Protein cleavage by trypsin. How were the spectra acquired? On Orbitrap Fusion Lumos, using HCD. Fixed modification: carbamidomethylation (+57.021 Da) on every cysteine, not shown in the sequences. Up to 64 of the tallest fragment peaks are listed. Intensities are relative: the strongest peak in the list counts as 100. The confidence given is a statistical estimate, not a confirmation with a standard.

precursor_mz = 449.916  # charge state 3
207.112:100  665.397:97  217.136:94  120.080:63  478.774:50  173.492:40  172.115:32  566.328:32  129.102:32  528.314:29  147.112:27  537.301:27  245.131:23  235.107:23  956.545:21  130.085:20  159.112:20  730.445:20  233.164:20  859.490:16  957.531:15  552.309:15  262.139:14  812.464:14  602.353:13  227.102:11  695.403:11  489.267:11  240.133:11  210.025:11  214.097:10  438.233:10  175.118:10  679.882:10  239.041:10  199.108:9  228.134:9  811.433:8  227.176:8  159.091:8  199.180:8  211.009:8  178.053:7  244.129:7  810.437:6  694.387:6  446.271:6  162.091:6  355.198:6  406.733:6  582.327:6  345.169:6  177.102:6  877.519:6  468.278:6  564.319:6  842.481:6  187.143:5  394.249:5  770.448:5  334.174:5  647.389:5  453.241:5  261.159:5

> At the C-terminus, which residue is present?
It is lysine (K).

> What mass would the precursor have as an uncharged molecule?
1346.726 Da, calculated as (m/z − 1.00728) × 3.

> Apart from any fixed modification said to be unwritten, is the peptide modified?
The answer is no.

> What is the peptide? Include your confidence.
{"MLFPEKLNIDK": "99%"}

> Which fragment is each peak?
147.112 = y1 | 262.139 = y2 | 489.267 = y4 | 602.353 = y5 | 730.445 = y6 | 956.545 = y8 | 478.774 = y8²⁺ | 552.309 = y9²⁺ | 245.131 = b2 | 859.490 = b7 | 129.102 = y1-H2O | 130.085 = y1-NH3 | 244.129 = y2-H2O | 217.136 = a2 | 355.198 = internal PEK | 582.327 = internal PEKLN | 120.080 = immonium F

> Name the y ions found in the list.
y1, y2, y4, y5, y6, y8 and y9.

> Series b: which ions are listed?
b2 and b7.

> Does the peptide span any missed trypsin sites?
1 altogether: after K6.